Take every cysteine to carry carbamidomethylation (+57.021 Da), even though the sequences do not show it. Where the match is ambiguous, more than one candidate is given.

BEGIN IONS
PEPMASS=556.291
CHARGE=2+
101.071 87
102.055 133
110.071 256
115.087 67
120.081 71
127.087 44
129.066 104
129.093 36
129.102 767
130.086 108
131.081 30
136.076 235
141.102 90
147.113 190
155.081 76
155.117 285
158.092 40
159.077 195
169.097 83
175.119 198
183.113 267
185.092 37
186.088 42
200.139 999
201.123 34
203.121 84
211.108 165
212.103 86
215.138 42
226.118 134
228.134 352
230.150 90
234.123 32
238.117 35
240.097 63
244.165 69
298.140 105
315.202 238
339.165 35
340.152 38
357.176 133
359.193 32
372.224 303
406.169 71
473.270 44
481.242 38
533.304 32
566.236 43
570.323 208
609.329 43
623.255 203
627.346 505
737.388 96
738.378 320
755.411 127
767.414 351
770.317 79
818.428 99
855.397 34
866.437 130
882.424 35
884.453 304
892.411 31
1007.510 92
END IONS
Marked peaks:
mz,ion
147.11,y_1+
315.20,y_3+
372.22,y_4+
473.27,y_5+
570.32,y_6+
627.35,y_7+
755.41,y_8+
884.45,y_9+
228.13,b_2+
357.18,b_3+
129.10,y_1-H2O+
130.09,y_1-NH3+
201.12,y_2-NH3+
609.33,y_7-H2O+
737.39,y_8-H2O+
738.38,y_8-NH3+
866.44,y_9-H2O+
211.11,b_2-NH3+
339.17,b_3-H2O+
340.15,b_3-NH3+
200.14,a_2+
127.09,GP-CO internal
131.08,TG-CO internal
141.10,PA-CO internal
155.08,GP internal
158.09,QG-CO internal
159.08,TG internal
169.10,PA internal
186.09,QG internal
226.12,GPA internal
101.07,imm. Q
102.06,imm. E
First choice: NLEQGPTGPAK - near certain
Modified residues: none
Molecular formula: C47H78N14O17
Calculated monoisotopic mass: 1110.5669 Da
Bonds covered: 8 of 10
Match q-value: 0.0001
Protein match: FK506-binding protein 4 (fkr-4, Q7SCN0)
Position in protein: 337-347
Precursor neutral mass: 1110.567 Da

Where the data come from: Sample species: Neurospora crassa. The digestion used trypsin. Run on Q Exactive.